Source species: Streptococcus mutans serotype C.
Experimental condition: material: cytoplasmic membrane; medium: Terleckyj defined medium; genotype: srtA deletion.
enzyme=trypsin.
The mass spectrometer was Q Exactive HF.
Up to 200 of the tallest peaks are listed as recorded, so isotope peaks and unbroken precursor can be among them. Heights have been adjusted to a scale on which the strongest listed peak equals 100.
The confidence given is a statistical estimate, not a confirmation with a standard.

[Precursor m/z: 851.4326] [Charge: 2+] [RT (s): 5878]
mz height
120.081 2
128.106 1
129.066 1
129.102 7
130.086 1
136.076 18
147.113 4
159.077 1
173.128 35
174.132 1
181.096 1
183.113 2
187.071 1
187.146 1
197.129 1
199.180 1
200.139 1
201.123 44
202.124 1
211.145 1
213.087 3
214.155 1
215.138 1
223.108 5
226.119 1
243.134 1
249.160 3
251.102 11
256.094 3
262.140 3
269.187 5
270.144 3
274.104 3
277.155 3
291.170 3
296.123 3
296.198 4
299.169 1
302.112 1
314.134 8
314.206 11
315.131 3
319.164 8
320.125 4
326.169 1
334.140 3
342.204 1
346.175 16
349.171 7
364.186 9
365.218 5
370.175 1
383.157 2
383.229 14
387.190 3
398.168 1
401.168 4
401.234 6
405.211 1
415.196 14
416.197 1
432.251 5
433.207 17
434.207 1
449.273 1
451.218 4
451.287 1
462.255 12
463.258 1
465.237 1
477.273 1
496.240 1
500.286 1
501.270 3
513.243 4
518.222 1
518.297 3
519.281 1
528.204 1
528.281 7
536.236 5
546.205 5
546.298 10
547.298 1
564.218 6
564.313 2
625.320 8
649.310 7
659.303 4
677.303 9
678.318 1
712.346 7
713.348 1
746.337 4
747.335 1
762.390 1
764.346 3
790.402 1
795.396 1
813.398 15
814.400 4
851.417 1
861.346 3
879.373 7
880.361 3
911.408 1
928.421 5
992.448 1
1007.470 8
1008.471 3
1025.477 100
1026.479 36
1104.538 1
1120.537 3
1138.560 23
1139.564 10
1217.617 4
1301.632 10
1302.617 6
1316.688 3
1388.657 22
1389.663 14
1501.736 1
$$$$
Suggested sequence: SLISYLPDTSYLSDK, probability 0.99
PTMs: none
Calculated monoisotopic mass: 1700.8509 Da
Error: -0.1 ppm
Explained intensity: 73%
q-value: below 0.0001
Protein: ABC transporter ATP-binding protein (IGS65_002335, A0AAX1K3Q0)
Order taken from the database: S1-L2
Fragment matches:
129.10	y1-H2O
130.09	y1-NH3
136.08	immonium Y
147.11	y1
173.13	a2
174.13	a2 iso1
183.11	b2-H2O
201.12	b2
202.12	b2 iso1
211.15	int. LP
213.09	int. PD
223.11	int. SY-CO
249.16	int. YL-CO
251.10	int. SY
262.14	y2
277.16	int. YL
296.12	int. PDT-H2O
296.20	b3-H2O
314.13	int. PDT
314.21	b3
326.17	int. LPD
346.18	int. ISY-H2O
349.17	y3
364.19	int. ISY
383.23	b4-H2O
401.17	int. PDTS
401.23	b4
451.22	int. SYLS
462.26	y4
463.26	y4 iso1
465.24	int. TSYL
477.27	int. LISY
513.24	y9^2
546.30	b5-H2O
547.30	b5-H2O iso1
625.32	y5
712.35	y6
713.35	y6 iso1
795.40	y7-H2O
813.40	y7
814.40	y7 iso1
911.41	y8-NH3
928.42	y8
1007.47	y9-H2O
1008.47	y9-H2O iso1
1025.48	y9
1026.48	y9 iso1
1120.54	y10-H2O
1138.56	y10
1139.56	y10 iso1
1301.63	y11
1388.66	y12
1389.66	y12 iso1
1501.74	y13